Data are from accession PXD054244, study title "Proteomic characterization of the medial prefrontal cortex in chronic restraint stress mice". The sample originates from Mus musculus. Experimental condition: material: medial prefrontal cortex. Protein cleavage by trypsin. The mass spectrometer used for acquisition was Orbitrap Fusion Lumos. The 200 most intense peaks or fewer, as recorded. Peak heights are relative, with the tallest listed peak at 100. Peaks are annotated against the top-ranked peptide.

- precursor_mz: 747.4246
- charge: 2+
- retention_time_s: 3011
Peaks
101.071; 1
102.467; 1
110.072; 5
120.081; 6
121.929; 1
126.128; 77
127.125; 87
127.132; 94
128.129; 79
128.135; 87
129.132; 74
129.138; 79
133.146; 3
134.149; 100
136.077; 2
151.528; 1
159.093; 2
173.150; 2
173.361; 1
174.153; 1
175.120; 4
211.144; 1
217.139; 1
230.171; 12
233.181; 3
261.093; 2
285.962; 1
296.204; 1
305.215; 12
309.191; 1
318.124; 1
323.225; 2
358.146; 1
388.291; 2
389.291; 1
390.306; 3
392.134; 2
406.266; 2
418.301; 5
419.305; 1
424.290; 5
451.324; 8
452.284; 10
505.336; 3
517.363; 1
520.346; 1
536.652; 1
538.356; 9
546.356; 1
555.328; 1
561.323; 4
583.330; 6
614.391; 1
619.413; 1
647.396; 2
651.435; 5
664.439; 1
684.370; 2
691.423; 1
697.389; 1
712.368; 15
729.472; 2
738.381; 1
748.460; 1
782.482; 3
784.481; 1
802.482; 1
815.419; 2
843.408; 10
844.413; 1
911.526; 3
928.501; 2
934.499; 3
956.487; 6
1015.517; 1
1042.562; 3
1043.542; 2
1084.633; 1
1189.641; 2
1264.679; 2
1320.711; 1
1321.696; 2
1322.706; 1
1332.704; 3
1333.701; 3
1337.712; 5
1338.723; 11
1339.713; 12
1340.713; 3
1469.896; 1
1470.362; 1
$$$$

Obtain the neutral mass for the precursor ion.
1492.835 Da, the result of (m/z minus 1.00728) times 2.

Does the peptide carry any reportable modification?
Yes, namely a TMTpro tag on the N-terminus and a TMTpro tag on K7.

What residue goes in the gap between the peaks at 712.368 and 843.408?
The separation is 131.040, consistent with methionine (M) at residue mass 131.040.

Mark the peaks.
immonium F (120.081), tag reporter (126.128), tag reporter (127.125), tag reporter (127.132), tag reporter (128.129), tag reporter (128.135), tag reporter (129.132), tag reporter (129.138), tag reporter (133.146), tag reporter (134.149), internal ME (261.093), tag ion (305.215), internal MEM (392.134), a1 (424.290), y1 (451.324), b1 (452.284), y2-H2O (520.346), y2 (538.356), a2 (555.328), b2 (583.330), y3 (651.435), a3 (684.370), b3 (712.368), y4 (782.482), a4 (815.419), b4 (843.408), b4 13C (844.413), y5 (911.526), a5 (928.501), b5 (956.487), y6 (1042.562), b6 (1043.542)

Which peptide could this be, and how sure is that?
(tmtpro)-FMEMLSK(tmtpro)
Estimated confidence: confident